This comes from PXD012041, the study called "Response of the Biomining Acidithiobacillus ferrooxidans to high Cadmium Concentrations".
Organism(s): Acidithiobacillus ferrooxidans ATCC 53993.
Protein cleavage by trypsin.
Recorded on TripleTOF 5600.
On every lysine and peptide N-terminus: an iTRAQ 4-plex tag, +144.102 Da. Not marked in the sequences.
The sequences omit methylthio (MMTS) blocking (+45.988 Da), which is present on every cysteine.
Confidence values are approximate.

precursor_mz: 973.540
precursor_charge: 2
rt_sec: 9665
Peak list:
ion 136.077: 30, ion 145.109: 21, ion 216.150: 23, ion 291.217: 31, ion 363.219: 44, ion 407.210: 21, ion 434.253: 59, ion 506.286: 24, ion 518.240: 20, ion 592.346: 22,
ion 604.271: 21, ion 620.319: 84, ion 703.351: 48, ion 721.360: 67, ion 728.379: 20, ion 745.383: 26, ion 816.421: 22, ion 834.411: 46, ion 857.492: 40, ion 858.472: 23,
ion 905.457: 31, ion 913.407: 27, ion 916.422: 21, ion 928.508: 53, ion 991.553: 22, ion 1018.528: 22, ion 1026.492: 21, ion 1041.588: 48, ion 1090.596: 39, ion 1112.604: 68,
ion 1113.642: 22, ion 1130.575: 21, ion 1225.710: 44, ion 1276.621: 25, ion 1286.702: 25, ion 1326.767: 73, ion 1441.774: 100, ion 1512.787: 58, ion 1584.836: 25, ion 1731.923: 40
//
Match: AFAADTLALALAQEAVAR, very high
Molecular formula: C84[13C]3H144N23[15N]O26; Calculated mass: 1945.0755 Da; Share of listed intensity explained: 55%; Cleavages seen: 9 of 17; Source protein: DUF924 domain-containing protein (DN052_13295, A0A2W1KDS8); Taxon: Acidithiobacillus ferrooxidans; Precursor neutral mass: 1945.065 Da; Stretches of unproven order: L7-A8, L11-R18
Peak identities:
* 145.109 = tag ion
* 216.150 = b1
* 363.219 = b2
* 434.253 = b3
* 620.319 = b5
* 703.351 = b6-H2O
* 721.360 = b6
* 816.421 = b7-H2O
* 857.492 = y8
* 928.508 = y9
* 1041.588 = y10
* 1225.710 = y12
* 1326.767 = y13
* 1441.774 = y14
* 1512.787 = b14-H2O
* 1584.836 = b15-NH3